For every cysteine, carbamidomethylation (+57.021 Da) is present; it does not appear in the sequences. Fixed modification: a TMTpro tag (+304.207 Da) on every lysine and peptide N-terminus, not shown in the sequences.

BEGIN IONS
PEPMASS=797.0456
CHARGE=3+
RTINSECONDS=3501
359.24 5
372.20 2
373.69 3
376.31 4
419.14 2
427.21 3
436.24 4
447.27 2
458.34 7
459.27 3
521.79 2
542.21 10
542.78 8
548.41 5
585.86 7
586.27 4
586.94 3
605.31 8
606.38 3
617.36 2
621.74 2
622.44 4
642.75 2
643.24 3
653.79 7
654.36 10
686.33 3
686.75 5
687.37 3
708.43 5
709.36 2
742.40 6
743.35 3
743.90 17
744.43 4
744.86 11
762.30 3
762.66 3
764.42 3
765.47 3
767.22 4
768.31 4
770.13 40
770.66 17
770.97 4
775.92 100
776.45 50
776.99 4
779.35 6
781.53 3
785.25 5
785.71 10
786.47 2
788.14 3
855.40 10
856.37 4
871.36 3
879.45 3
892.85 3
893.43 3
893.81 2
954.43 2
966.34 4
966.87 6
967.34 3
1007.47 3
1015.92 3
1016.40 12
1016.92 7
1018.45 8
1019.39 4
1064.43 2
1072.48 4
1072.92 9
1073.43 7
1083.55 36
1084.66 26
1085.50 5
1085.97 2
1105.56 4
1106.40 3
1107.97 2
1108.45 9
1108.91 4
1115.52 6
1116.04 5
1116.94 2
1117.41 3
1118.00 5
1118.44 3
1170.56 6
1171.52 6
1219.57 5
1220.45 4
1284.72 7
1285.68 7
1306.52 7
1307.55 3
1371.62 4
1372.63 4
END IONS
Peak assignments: 359.24 y3, 376.31 b1, 447.27 b2, 458.34 y4, 459.27 y4 M+1, 542.21 y9^2, 548.41 b3, 605.31 y5, 606.38 y5 M+1, 686.33 y12^2, 708.43 b4, 709.36 b4 M+1, 742.40 y6, 743.35 y6 M+1, 855.40 b5, 856.37 b5 M+1, 892.85 b13^2, 1016.40 b15^2, 1018.45 b6, 1019.39 b6 M+1, 1072.92 b16^2, 1083.55 y9, 1084.66 y9 M+1, 1105.56 b7, 1106.40 b7 M+1, 1108.45 b17^2, 1170.56 y10, 1219.57 b8, 1220.45 b8 M+1, 1284.72 y11, 1306.52 b9, 1307.55 b9 M+1, 1371.62 y12, 1372.63 y12 M+1
ID: AATCM[+15.9949]YSNSPDEHFVIAR
Match confidence: 0.99
Other contenders: none found
Modified residues: oxidation on M5 | Chemical formula: C96[13C]7H158N26[15N]2O33S2 | Error: -0.6 ppm | Matched intensity: 33% | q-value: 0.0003 | Organism: Streptomyces formicae | Stretches of unproven order: P10-E12

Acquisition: The sample was sourced from Streptomyces formicae. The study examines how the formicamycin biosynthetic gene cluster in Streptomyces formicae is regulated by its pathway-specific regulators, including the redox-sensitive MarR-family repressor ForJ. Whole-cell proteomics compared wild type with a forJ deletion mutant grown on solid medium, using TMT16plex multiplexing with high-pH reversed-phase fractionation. The sample: material: whole-cell biomass; medium: SFM agar; time: 5 days growth. The proteins were cleaved with trypsin. The fragmentation method was CID, and the measurements were made on Orbitrap Eclipse. Fragment masses are of low resolution, good to about 0.5 m/z.